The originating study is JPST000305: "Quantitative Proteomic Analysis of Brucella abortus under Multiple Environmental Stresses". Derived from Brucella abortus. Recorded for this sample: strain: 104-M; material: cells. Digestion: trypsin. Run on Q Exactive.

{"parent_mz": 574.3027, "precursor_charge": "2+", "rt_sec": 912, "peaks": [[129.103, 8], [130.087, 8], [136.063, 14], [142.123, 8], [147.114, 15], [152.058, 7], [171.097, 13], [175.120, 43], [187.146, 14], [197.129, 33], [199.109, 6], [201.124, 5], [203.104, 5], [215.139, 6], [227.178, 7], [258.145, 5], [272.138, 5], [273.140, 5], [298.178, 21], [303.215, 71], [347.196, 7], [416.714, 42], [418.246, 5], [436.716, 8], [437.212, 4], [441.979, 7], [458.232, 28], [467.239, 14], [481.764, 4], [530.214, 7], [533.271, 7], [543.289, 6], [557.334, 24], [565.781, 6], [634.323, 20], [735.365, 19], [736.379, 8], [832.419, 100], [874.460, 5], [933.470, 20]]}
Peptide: LTTPTTDDKR
Probability: 99%
Modifications: none; Error: +2.4 ppm; Intensity explained: 72%; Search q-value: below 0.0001; From protein: Tryptophan synthase alpha chain (trpA, Q57AF2); Position in protein: 154-163; Organism: Brucella abortus
Matched peaks:
mz,ion
175.120,y1
187.146,a2
197.129,b2-18
199.109,internal TP
203.104,internal TT
215.139,b2
298.178,b3-18
303.215,y2
416.714,y7^2
418.246,y3
458.232,y8-18^2
467.239,y8^2
530.214,internal PTTDD
533.271,y4
634.323,y5
735.365,y6
832.419,y7
933.470,y8